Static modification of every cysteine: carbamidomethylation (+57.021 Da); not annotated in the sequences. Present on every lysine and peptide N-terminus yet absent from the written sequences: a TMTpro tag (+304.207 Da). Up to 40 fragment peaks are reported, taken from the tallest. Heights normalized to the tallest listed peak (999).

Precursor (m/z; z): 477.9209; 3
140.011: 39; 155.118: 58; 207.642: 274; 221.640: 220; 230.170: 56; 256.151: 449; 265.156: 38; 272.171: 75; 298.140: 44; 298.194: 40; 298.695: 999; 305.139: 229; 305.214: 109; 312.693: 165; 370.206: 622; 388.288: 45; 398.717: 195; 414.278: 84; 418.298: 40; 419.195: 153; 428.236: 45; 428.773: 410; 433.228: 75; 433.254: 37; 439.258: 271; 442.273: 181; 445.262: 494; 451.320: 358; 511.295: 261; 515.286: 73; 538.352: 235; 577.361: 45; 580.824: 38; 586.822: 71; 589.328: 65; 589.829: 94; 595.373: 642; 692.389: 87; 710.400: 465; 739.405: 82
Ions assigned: y1 +K (451.320); y2 +S (538.352); y3 +G (595.373); y3 2+ (298.194); y4 +D (710.400); b1 +H (442.273); b1 2+ (221.640); b2 2+ +S[+79.9663] (305.139); b4 2+ +LD (419.195); y3-H2O (577.361); y4-H2O (692.389); b2-H3PO4 (511.295); b2-H3PO4 2+ (256.151); b3-H3PO4 2+ (312.693); b4-H3PO4 (739.405); b4-H3PO4 2+ (370.206); b5-H3PO4 2+ (398.717); a1 (414.278); p-H3PO4 3+ (445.262); tag ion (305.214)
Best match: HS[+79.9663]LDGSK
Confidence in the match: 99%
PTMs: phosphorylation on S2; Calculated monoisotopic mass: 1430.7416 Da; Intensity explained: 64%; Bond coverage: 6 of 6; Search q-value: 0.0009; Source protein: Capping protein-inhibiting regulator of actin dynamics (CRACD, Q6ZU35); Organism: Homo sapiens; Neutral mass: 1430.741 Da

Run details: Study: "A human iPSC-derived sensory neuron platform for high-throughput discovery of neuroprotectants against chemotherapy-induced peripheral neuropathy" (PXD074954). Sampled organism(s): Homo sapiens. Sample conditions: run type: fraction series; extract: Fe-NTA phosphopeptide enrichment; fraction: 16. Proteins were proteolysed with trypsin. Which instrument and fragmentation? Orbitrap Ascend and HCD.